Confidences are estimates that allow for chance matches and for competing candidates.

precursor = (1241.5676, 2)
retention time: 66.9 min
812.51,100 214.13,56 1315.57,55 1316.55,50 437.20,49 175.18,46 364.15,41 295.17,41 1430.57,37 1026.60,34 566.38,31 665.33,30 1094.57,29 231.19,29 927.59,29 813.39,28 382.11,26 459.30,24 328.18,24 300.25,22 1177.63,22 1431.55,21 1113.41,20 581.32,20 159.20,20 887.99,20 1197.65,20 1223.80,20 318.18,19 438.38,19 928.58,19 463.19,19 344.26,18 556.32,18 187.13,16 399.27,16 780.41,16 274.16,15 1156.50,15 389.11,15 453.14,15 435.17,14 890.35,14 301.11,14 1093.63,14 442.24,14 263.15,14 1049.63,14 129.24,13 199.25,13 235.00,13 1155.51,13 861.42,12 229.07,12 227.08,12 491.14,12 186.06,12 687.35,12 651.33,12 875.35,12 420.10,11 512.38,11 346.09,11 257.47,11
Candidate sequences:
1) FM[Oxidation]SVLDTNKDC[Carbamidomethyl]EVDFVEYVR (very high)
Modified residues: oxidation on M2 and carbamidomethylation on C11
Error: +0.6 ppm
Explained intensity: 51%
From protein: Protein S100-A3 (S100A3, P33764)
Position in protein: 58-77
Observed mass: 2481.121 Da
Assignments: 175.18 y1; 274.16 y2; 295.17 b2; 364.15 b3-H2O; 382.11 b3; 437.20 y3; 438.38 y3 isotope; 453.14 a4; 463.19 b4-H2O; 566.38 y4; 665.33 y5; 812.51 y6; 813.39 y6 isotope; 927.59 y7; 928.58 y7 isotope; 1026.60 y8; 1094.57 y18(2+); 1155.51 y9; 1315.57 y10; 1316.55 y10 isotope; 1430.57 y11; 1431.55 y11 isotope

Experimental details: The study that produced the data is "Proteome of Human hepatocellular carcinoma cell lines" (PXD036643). In terms of species, the sample is from Homo sapiens. Protease used: trypsin. Peptides were fragmented with HCD and the spectra were recorded on Q Exactive HF. Fragment m/z values are accurate only to about 0.5.